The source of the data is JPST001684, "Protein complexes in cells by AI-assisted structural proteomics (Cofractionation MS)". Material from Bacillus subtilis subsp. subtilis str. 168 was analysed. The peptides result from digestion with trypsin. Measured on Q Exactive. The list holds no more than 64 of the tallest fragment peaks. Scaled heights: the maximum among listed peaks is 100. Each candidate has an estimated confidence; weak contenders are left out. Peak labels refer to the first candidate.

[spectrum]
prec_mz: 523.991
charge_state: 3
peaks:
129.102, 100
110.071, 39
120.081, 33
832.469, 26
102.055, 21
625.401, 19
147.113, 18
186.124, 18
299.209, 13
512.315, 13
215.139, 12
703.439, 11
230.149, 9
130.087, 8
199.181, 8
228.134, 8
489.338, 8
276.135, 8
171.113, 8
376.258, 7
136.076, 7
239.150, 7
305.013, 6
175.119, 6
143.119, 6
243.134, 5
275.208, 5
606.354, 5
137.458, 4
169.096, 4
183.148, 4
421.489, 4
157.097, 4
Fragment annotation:
y1 +K	147.113
y2 +K	275.208
y3 +T	376.258
y4 +L	489.338
y6 +DV	703.439
y7 +E	832.469
b2 +GK	186.124
b6	512.315
b7 +L	625.401
y1-H2O	129.102
y1-NH3	130.087
b2-NH3	169.096
b3-H2O	239.150
b3-H2O 2+	120.081
internal AVG	228.134
internal KAV	299.209
imm. E	102.055
Candidates:
1. GKAVGVLIEDVLTKK (very strong)
Modified residues: none | Theoretical neutral mass: 1568.9501 Da | Matched intensity: 71% | Backbone bonds with an ion: 9 of 14 | From protein: Aerobic glycerol-3-phosphate dehydrogenase (glpD, P18158) | Taxon: Bacillus subtilis | Order not shown by the fragments: G1-K2, A3-V6, D10-V11